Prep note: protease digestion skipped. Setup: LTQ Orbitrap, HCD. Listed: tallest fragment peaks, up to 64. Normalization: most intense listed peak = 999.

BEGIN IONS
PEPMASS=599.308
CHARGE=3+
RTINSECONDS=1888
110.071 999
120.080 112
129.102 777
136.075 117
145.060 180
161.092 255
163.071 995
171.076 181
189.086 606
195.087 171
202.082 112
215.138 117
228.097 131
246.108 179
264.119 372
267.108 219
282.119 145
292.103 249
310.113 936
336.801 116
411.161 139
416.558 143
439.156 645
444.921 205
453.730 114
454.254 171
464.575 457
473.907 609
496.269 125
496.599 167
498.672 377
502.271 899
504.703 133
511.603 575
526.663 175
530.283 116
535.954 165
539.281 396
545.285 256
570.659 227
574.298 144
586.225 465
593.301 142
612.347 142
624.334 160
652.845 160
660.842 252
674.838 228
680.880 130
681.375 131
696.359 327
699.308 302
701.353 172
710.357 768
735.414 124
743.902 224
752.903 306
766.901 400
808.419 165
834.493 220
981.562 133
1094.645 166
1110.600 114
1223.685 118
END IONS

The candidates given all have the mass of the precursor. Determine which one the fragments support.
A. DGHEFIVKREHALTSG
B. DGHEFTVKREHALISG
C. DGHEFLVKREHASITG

(A)

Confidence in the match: almost certain
Marked peaks: 110.071 is immonium H; 163.071 is y2; 310.113 is b3; 710.357 is b12 2+; 439.156 is b4; 189.086 is int(TS); 586.225 is b5; 766.901 is b13 2+; 264.119 is y3; 699.308 is b6; 161.092 is int(TS-CO); 292.103 is b3-H2O; 674.838 is b11 2+; 743.902 is y13 2+; 267.108 is int(HE); 171.076 is int(TS-H2O); 145.060 is a2; 246.108 is y3-H2O; 701.353 is b12-H2O 2+; 195.087 is int(GH); 496.599 is y13 3+ iso1; 808.419 is b14-H2O 2+; 282.119 is a3; 593.301 is prec-H2O 3+; 411.161 is a4; 496.269 is y13 3+; 215.138 is int(LT); 120.080 is immonium F